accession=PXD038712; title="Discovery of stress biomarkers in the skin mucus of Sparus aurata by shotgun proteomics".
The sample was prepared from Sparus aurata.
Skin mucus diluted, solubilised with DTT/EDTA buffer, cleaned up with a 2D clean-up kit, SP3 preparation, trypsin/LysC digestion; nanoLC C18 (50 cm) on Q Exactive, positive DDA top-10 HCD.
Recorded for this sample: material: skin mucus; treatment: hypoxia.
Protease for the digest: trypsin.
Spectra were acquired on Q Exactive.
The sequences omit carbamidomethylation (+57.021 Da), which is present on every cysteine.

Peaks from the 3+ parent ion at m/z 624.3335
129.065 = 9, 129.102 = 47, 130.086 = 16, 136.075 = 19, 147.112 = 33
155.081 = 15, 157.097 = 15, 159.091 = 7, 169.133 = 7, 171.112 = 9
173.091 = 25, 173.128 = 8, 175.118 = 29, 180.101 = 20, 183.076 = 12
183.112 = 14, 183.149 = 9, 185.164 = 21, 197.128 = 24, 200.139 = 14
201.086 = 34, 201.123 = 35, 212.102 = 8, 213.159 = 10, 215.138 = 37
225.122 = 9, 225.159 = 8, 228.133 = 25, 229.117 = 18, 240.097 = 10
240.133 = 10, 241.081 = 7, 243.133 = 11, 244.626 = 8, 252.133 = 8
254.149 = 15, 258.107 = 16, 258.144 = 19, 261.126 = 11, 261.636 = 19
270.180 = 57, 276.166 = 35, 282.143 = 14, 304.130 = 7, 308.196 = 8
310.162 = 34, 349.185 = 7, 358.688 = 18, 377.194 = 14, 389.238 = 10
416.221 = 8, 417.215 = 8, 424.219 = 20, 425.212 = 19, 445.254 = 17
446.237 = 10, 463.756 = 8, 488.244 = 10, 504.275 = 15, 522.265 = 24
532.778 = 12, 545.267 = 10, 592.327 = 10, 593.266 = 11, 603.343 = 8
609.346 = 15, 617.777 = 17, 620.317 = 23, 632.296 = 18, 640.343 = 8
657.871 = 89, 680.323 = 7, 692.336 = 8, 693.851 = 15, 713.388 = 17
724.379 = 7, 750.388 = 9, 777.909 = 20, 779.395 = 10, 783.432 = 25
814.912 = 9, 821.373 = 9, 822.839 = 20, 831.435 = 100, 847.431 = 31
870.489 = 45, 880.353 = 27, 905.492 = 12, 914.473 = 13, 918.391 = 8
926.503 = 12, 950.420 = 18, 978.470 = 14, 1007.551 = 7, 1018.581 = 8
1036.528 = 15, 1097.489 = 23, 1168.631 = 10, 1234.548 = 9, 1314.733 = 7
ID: EAVQEPPIHPGLVDLEK
Confidence: confident
Close rivals: -
Modified residues: none; Molecular formula: C84H135N21O27; Monoisotopic mass: 1869.9836 Da; Mass error: -2.6 ppm; Intensity explained: 28%; Organism: Sparus aurata; Residues whose order the peaks leave open: E1-A2, V3-E5, P7-I8, P10-D14, L15-E16
Matched peaks: {"y1-H2O": 129.102, "y1-NH3": 130.086, "y1": 147.112, "a2": 173.091, "b2-H2O": 183.076, "b2": 201.086, "y2-H2O": 258.144, "int(GLV)": 270.180, "b3-H2O": 282.143, "int(PPI)": 308.196, "y3": 389.238, "int(PPIH)": 445.254, "y11^2": 609.346, "y12^2": 657.871, "y13-H2O^2": 713.388, "y14-NH3^2": 777.909, "y8": 870.489, "y9": 1007.551, "y12": 1314.733}